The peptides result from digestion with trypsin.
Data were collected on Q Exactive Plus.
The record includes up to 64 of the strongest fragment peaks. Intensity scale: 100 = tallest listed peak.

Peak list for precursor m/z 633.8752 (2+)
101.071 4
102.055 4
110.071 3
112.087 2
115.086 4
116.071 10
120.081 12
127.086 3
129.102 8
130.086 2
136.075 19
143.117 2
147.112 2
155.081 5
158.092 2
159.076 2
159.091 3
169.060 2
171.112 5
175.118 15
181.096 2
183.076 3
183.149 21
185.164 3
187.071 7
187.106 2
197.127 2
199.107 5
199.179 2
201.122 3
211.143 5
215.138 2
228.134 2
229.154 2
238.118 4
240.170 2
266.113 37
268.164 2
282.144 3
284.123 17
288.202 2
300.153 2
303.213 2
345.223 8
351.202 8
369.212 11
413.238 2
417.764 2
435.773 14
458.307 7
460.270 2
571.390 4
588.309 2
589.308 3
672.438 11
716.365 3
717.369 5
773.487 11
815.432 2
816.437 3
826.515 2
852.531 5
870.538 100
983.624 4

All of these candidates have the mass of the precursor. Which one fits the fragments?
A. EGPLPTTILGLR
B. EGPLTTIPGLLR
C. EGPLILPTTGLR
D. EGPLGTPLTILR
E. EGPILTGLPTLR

(A)
Totals of matched b and y ions: 12 for A, 8 for B, 8 for C, 7 for D and 7 for E.

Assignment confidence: confident
Peak assignments:
102.055	a1
112.087	Imm-R-NH3
127.086	internal GP-CO
143.117	internal LG-CO
155.081	internal GP
158.092	y1-NH3
159.076	a2
169.060	b2-H2O
171.112	internal LG
175.118	y1
181.096	internal PT-H2O
183.149	internal PL-CO
187.071	b2
197.127	internal TI-H2O
199.107	internal PT
211.143	internal PL
215.138	internal TI
266.113	b3-H2O
268.164	internal GPL
282.144	internal PTT-H2O
284.123	b3
288.202	y2
300.153	internal PTT
345.223	y3
413.238	internal LPTT
435.773	y8++
458.307	y4
571.390	y5
672.438	y6
773.487	y7
852.531	y8-H2O
870.538	y8
983.624	y9